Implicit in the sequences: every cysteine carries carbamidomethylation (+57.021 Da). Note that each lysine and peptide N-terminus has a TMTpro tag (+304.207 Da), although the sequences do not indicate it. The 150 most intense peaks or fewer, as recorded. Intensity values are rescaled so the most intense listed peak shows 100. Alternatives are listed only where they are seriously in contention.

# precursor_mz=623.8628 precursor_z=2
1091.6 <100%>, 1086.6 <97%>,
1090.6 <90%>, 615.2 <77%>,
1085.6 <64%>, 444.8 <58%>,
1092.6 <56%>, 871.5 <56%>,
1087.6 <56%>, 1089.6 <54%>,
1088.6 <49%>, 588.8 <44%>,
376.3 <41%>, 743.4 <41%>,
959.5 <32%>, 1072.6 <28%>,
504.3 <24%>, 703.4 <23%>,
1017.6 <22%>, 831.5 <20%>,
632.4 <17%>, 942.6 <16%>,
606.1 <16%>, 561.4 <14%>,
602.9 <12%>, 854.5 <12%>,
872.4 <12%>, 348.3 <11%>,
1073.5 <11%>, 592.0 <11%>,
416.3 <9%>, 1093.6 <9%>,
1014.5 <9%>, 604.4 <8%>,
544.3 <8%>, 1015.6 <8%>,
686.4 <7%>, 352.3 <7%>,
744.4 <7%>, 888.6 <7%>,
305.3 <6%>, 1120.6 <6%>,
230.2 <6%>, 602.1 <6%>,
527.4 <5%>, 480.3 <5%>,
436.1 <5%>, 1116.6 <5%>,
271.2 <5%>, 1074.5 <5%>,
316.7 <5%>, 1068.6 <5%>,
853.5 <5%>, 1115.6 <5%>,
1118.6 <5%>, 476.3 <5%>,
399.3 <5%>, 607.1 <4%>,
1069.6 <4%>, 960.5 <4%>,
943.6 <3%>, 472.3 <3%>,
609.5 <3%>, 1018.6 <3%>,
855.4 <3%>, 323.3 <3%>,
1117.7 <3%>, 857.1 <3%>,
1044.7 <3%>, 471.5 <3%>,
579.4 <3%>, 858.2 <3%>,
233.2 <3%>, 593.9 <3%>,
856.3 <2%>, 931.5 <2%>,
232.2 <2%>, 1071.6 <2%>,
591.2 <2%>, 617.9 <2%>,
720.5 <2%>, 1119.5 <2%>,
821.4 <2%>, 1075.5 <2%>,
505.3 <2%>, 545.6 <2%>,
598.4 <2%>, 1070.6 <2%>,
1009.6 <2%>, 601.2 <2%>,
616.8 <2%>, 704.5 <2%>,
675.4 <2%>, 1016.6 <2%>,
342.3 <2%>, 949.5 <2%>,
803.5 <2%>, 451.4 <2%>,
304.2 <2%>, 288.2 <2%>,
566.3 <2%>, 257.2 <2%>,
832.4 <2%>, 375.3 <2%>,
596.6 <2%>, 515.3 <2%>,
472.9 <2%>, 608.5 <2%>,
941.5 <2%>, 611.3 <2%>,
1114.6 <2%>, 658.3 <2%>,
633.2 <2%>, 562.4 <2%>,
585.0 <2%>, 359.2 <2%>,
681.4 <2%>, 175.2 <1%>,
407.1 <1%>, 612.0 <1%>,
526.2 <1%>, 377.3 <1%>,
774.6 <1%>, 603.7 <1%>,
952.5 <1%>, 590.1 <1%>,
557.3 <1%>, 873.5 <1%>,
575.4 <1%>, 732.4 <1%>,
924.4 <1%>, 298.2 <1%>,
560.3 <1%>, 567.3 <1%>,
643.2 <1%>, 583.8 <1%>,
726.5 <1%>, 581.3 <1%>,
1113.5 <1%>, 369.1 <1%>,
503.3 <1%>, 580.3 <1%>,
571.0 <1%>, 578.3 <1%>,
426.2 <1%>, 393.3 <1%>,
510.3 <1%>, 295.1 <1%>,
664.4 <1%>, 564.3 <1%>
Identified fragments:
416.3 y4
743.4 y8
871.5 y9
376.3 b1
504.3 b2
561.4 b3
632.4 b4
703.4 b5
831.5 b6
888.6 b7
959.5 b8
1072.6 b9
271.2 y2-NH3
399.3 y4-NH3
527.4 y5-NH3
598.4 y6-NH3
853.5 y9-H2O
854.5 y9-NH3
942.6 b8-NH3
348.3 a1
476.3 a2
604.4 a4
675.4 a5
931.5 a8
1044.7 a9
377.3 b1 isotope
505.3 b2 isotope
562.4 b3 isotope
633.2 b4 isotope
704.5 b5 isotope
744.4 y8 isotope
832.4 b6 isotope
855.4 y9-NH3 isotope
872.4 y9 isotope
943.6 b8-NH3 isotope
960.5 b8 isotope
1073.5 b9 isotope
ID: AQGAAQGAIR [0.99]
Modifications: only the fixed ones | Formula: C46[13C]7H92N16[15N]2O16 | Calculated monoisotopic mass: 1245.7114 Da | Precursor error: -0.3 ppm | Matched intensity: 29% | Cleavages seen: 9 of 9 | From protein: Laminin subunit beta-2 (Lamb2, P15800) | Organism: Rattus norvegicus | Measured neutral mass: 1245.711 Da

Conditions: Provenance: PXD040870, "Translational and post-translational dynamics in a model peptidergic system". The sample was prepared from Rattus norvegicus. Tissue lysed, trypsin digested, TMTpro 16-plex labelled and pooled; high pH reversed-phase fractionation (20 fractions) or TiO2/FeNTA phosphopeptide enrichment; nano-LC Orbitrap Fusion Lumos, SPS-MS3. Recorded for this sample: strain: Sprague Dawley; material: supraoptic nucleus (neuronal cell bodies); group: treatments mixed within TMT plex: control and 48 h water deprivation; fraction: 13. The proteins were cleaved with trypsin. Note that the data were acquired on Orbitrap Fusion Lumos with CID fragmentation. Fragment tolerance: 0.5 m/z.